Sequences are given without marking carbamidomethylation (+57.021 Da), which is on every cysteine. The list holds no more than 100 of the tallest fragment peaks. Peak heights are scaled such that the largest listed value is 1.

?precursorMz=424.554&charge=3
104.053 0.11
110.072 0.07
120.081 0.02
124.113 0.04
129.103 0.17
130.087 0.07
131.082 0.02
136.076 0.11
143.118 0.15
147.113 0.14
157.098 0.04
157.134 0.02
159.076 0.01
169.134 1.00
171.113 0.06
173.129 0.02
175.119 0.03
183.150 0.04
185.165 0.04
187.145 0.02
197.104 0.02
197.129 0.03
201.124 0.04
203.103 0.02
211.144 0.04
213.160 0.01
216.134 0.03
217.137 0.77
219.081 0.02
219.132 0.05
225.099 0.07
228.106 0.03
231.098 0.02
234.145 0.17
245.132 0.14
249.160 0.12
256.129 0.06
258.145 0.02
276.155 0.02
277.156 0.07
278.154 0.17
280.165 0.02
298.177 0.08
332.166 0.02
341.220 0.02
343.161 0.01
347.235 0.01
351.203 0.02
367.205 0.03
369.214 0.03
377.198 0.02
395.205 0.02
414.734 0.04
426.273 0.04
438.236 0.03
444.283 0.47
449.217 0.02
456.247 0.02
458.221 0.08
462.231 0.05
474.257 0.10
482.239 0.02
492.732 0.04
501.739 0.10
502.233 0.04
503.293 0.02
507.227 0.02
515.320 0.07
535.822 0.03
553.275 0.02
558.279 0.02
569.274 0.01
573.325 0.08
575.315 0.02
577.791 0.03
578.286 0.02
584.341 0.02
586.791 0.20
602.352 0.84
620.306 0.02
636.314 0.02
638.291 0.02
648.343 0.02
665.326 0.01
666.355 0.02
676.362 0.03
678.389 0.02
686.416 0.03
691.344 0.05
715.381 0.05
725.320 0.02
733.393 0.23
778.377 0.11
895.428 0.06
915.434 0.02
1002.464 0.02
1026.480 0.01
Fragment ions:
147.113  y1
278.154  y2
507.227  y4
620.306  y5
691.344  y6
778.377  y7
915.434  y8
458.221  y8++
1002.464  y9
501.739  y9++
558.279  y10++
586.791  y11++
157.098  b2
130.087  y1-NH3
449.217  y8-H2O++
492.732  y9-H2O++
577.791  y11-H2O++
578.286  y11-NH3++
129.103  a2
258.145  int(GIS)
343.161  int(LND)
395.205  int(GISH)
104.053  imm M
110.072  imm H
Assignment: VGISHSALNDMK
Confidence: secure
Could also be: n/a
Monoisotopic mass: 1270.6340 Da
Intensity explained: 21%
Precursor neutral mass: 1270.640 Da
Order not fixed by the main ion series: N9-D10
Another precursor seems to contribute: LMSAPLSK, charge 2, m/z 423.74; its peaks: y2 234.145, b2 245.132, b3 332.166, y4 444.283, y5 515.320, y6 602.352, y7 733.393

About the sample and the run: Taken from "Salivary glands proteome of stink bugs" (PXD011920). Experimental condition: material: salivary glands (mature females); extract: soluble protein, trypsin digest. Peptides were produced with trypsin as the protease. The peptides were measured on Q Exactive Plus.